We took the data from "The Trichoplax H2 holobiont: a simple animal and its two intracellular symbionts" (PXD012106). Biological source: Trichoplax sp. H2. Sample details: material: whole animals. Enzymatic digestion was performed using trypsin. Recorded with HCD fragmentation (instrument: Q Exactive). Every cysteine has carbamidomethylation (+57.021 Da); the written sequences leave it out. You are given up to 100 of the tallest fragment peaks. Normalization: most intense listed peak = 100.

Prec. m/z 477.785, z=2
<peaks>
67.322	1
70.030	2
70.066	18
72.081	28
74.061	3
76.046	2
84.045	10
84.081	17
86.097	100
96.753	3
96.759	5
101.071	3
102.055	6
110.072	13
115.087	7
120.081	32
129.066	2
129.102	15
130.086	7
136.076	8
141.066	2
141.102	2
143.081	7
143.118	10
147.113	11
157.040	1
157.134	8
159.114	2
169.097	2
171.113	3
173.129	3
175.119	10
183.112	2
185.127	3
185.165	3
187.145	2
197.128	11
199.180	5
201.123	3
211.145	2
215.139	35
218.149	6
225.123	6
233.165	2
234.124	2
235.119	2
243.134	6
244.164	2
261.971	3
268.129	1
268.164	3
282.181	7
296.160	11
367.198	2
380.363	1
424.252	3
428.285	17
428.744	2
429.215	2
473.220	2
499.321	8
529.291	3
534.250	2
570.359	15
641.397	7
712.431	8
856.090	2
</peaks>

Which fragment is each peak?
y(1) (147.113); y(2) (218.149); y(4) (428.285); y(5) (499.321); y(6) (570.359); y(7) (641.397); y(8) (712.431); b(2) (243.134); y(1)-H2O (129.102); y(1)-NH3 (130.086); y(2)-NH3 (201.123); b(2)-H2O (225.123); b(3)-H2O (296.160); b(4)-H2O (367.198); a(1) (102.055); a(2) (215.139); int AA-CO (115.087); int AP-CO (141.102); int AA (143.081); int LA-CO (157.134); int AP (169.097); int LA (185.127); int PI (211.145); int API (282.181); immonium P (70.066); immonium E-H2O (84.045); immonium K-NH3 (84.081); immonium L/I (86.097)

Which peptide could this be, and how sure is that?
ELAAAAPIAK
Est. probability: 0.99

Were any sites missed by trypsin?
It has none.

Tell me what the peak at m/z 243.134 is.
You are looking at b(2) at m/z 243.134, which corresponds to the first 2 residues (EL), charge 1+.